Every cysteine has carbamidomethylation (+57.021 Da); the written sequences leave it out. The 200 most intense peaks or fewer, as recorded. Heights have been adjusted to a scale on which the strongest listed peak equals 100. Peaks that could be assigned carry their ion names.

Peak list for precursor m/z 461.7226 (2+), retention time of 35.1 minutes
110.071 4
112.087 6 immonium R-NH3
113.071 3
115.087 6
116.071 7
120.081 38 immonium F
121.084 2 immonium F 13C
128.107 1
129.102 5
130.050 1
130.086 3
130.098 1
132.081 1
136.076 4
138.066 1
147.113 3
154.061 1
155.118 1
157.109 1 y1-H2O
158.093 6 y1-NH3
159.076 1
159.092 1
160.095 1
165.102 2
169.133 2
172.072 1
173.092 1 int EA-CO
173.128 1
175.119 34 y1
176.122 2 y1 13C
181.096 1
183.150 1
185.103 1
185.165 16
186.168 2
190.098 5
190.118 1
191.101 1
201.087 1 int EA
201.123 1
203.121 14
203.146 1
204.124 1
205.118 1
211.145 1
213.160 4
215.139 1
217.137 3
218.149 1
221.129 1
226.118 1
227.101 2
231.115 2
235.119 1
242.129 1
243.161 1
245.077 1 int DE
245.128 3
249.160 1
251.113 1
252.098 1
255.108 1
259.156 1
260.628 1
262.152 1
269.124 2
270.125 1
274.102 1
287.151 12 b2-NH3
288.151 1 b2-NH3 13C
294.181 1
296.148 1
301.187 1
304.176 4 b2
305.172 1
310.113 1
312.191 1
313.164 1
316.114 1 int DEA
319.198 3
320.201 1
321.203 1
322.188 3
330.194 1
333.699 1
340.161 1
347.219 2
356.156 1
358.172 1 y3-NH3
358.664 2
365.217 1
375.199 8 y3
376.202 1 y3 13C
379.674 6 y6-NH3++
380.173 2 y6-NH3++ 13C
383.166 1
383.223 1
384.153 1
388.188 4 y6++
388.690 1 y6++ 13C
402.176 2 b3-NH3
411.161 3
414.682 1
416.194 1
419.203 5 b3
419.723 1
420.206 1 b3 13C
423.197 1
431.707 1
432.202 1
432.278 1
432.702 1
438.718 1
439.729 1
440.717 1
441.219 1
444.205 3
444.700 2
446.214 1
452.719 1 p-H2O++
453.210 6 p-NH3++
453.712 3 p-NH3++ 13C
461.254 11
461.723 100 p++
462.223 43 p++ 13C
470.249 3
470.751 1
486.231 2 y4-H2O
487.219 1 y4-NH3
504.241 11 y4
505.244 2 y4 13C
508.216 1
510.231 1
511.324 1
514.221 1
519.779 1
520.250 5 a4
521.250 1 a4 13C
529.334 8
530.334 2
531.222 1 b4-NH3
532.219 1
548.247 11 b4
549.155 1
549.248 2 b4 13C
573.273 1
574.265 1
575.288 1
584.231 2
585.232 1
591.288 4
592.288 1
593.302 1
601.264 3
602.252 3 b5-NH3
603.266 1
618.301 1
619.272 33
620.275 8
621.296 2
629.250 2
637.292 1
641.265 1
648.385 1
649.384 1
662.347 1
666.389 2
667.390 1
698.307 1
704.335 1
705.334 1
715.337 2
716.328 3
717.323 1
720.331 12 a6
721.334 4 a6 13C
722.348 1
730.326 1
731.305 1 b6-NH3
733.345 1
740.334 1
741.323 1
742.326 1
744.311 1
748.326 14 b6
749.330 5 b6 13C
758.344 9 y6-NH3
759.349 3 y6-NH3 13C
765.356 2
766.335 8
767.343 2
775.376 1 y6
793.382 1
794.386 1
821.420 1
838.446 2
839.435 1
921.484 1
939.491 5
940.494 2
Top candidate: FRDEAER
Confidence: confident
Close rivals: none
PTMs: none; Molecular formula: C38H59N13O14; Share of listed intensity explained: 57%; Species: Homo sapiens; Cleavage: one end was not made by the enzyme

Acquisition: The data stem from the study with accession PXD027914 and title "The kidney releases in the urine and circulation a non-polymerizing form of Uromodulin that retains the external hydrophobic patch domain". Sampled organism(s): Homo sapiens. Recorded for this sample: material: urine; method: Orbitrap Exploris 480, FAIMS 3 compensation voltages, 180 min gradient. The protease used was trypsin. Spectra were acquired by HCD fragmentation.